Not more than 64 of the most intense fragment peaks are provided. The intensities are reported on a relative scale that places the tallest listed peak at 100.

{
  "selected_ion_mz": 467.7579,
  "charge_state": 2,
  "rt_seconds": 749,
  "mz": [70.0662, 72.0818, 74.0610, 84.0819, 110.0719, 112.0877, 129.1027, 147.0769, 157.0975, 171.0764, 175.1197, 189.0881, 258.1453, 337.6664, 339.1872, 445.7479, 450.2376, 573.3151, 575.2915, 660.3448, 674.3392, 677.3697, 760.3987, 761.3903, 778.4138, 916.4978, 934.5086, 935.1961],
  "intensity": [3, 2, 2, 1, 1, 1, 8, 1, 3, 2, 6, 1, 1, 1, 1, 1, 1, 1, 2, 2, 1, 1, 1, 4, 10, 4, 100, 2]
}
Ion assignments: 175.1197 -> y1 +R, 677.3697 -> y6, 339.1872 -> y6^2+, 778.4138 -> y7 +T, 157.0975 -> b2 +GV, 258.1453 -> b3 +T, 760.3987 -> b8, 573.3151 -> y5-NH3, 660.3448 -> y6-NH3, 761.3903 -> y7-NH3, 129.1027 -> a2, 934.5086 -> parent, 72.0818 -> Imm-V, 74.0610 -> Imm-T, 112.0877 -> Imm-R-NH3
Candidate: GVTSSTARR [0.90]
Mods: none; Precursor mass error: +2.2 ppm; Intensity explained: 86%; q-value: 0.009; Precursor neutral mass: 933.501 Da

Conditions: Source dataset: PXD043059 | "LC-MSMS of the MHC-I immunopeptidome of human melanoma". organism=Homo sapiens. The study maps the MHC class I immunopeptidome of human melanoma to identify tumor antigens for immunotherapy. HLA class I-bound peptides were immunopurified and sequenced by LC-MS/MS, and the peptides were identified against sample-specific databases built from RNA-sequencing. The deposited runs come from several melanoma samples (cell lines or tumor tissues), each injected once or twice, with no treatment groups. Experimental condition: extract: MHC class I immunoprecipitated peptides. The samples were not digested with a protease. Measured on orbitrap.